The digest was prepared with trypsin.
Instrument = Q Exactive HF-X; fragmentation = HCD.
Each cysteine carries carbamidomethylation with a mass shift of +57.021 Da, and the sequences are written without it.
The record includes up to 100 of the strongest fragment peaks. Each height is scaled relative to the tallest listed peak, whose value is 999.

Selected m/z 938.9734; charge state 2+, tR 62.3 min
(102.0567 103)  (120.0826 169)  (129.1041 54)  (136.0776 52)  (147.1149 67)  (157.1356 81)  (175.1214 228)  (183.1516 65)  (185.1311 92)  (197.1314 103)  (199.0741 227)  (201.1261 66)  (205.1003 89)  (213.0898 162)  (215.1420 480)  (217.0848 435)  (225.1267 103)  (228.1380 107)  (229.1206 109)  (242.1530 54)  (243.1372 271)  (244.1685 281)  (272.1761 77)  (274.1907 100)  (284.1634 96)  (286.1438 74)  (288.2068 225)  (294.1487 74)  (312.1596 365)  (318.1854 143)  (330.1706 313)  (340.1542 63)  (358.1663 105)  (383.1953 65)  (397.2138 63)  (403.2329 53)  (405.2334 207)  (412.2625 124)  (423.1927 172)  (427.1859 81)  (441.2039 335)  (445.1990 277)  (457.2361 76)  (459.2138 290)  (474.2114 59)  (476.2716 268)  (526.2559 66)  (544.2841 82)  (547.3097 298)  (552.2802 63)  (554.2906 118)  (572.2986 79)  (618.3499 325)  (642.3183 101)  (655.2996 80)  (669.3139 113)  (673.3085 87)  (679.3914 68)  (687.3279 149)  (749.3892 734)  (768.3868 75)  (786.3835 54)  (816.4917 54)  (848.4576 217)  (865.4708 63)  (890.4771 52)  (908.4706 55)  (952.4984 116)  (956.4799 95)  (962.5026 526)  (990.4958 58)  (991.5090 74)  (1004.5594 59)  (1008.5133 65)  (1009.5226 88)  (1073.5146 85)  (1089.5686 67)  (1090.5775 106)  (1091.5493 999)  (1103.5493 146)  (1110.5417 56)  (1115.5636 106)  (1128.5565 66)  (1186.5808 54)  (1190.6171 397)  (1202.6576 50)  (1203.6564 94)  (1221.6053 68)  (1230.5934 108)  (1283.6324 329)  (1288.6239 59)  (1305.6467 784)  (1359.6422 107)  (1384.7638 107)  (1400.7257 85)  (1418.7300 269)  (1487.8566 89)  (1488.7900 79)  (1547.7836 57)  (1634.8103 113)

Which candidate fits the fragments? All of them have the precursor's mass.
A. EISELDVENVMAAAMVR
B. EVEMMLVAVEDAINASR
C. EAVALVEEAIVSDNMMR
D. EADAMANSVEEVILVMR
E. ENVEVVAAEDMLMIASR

A (EISELDVENVMAAAMVR). Matched b and y fragment ions: 21 for A, 3 for B, 1 for C, 2 for D and 1 for E.

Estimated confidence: 0.99
Marked peaks: 1091.5493 -> y10, 1305.6467 -> y12, 749.3892 -> y7, 962.5026 -> y9, 215.1420 -> a2, 217.0848 -> internal SE, 1190.6171 -> y11, 312.1596 -> b3-18, 441.2039 -> b4-18, 618.3499 -> y6, 330.1706 -> b3, 547.3097 -> y5, 459.2138 -> b4, 445.1990 -> internal SELD, 243.1372 -> b2, 1418.7300 -> y13, 476.2716 -> y4, 175.1214 -> y1, 199.0741 -> internal SE-18, 848.4576 -> y8, 405.2334 -> y3, 687.3279 -> b6, 554.2906 -> b5-18, 669.3139 -> b6-18, 1634.8103 -> y15, 229.1206 -> internal LD, 358.1663 -> internal ELD, 102.0567 -> a1, 225.1267 -> b2-18, 274.1907 -> y2, 1400.7257 -> y13-18, 572.2986 -> b5, 457.2361 -> internal ELDV, 768.3868 -> b7-18, 1128.5565 -> b10, 201.1261 -> internal IS, 340.1542 -> internal ELD-18, 1288.6239 -> y12-17, 474.2114 -> internal ENVM, 1547.7836 -> y14, 1110.5417 -> b10-18